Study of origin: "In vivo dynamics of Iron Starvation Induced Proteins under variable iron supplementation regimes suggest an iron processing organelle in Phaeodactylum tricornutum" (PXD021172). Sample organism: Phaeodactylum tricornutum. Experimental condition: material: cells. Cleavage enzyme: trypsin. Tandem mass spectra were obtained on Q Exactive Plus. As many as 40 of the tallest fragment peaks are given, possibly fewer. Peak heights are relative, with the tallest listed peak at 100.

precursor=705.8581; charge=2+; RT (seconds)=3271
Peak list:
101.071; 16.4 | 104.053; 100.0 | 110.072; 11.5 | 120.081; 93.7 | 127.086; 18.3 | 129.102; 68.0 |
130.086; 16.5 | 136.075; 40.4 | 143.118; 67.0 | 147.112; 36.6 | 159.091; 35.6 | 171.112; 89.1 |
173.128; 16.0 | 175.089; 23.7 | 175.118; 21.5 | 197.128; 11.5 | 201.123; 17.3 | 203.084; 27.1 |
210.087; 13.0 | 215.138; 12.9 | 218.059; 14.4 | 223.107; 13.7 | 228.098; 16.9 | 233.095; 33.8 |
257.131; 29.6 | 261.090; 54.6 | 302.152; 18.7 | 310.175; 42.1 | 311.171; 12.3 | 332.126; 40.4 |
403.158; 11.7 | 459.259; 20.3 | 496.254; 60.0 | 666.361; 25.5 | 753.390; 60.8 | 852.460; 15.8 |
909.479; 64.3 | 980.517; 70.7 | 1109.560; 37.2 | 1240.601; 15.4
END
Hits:
1. VAMEAGVSGLWYK - confident, 99%
PTMs: none | Chemical formula: C65H99N15O18S | Monoisotopic mass: 1409.7013 Da | Bonds covered: 10 of 12 | Source protein: Transketolase (PTTT1_LOCUS46362, A0A8J9SVE5) | Residues: 628-640 | Taxon: Phaeodactylum tricornutum | Stretches of unproven order: V1-A2, G9-L10
Peak assignments: 104.053 = imm M; 129.102 = y1-H2O; 130.086 = y1-NH3; 136.075 = imm Y; 143.118 = a2; 147.112 = y1; 159.091 = imm W; 171.112 = b2; 175.089 = int AM-CO; 203.084 = int AM; 233.095 = int ME-CO; 261.090 = int ME; 302.152 = b3; 310.175 = y2; 332.126 = int AME; 496.254 = y3; 666.361 = y5; 753.390 = y6; 852.460 = y7; 909.479 = y8; 980.517 = y9; 1109.560 = y10; 1240.601 = y11